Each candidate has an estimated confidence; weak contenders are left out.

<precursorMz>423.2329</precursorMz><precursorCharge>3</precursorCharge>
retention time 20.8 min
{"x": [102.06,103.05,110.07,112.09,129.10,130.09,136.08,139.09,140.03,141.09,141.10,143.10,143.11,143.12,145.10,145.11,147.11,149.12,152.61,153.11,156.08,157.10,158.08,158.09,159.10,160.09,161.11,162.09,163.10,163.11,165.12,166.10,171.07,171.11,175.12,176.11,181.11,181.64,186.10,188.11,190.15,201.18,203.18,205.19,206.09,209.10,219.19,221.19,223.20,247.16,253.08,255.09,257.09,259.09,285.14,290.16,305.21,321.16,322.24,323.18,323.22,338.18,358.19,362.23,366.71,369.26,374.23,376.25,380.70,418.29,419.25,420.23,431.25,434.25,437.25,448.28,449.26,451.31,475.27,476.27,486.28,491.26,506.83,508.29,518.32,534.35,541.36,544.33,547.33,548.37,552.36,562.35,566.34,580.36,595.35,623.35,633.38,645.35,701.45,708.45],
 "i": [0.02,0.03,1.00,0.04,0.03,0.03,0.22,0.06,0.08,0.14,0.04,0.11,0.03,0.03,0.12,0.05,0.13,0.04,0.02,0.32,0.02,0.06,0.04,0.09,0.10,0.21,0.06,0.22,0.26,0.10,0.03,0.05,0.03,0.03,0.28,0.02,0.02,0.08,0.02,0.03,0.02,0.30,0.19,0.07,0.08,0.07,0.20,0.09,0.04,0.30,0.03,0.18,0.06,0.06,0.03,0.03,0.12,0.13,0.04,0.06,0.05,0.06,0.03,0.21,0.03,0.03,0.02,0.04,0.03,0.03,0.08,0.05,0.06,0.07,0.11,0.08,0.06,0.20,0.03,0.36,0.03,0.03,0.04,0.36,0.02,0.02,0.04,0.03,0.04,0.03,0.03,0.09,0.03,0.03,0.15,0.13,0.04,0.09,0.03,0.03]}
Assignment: [+304.2054]-GNFHAVYR, probability 0.99
Calculated monoisotopic mass: 1266.6776 Da | Precursor error: -0.6 ppm | Bonds covered: 7 of 7 | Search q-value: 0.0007 | Protein match: Protein S100-A8 (S100A8, P05109) | Residues: 24-31 | Organism: Homo sapiens | Observed mass: 1266.677 Da | Order taken from the database: none
Fragment annotation:
  110.07 imm H
  112.09 imm R-NH3
  136.08 imm Y
  158.09 y1-NH3
  175.12 y1
  321.16 y2-NH3
  323.18 y5^2
  338.18 y2
  362.23 b1
  380.70 b4^2
  437.25 y3
  448.28 a2
  476.27 b2
  491.26 y4-NH3
  508.29 y4
  595.35 a3
  623.35 b3
  645.35 y5

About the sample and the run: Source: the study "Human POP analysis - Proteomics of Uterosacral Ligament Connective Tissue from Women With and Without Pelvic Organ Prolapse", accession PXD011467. The sample was taken from Homo sapiens. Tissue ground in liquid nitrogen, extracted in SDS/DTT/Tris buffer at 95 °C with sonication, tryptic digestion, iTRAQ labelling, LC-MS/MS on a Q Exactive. Experimental condition: material: uterosacral ligament connective tissue. The digestion used trypsin. The mass spectrometer was Q Exactive.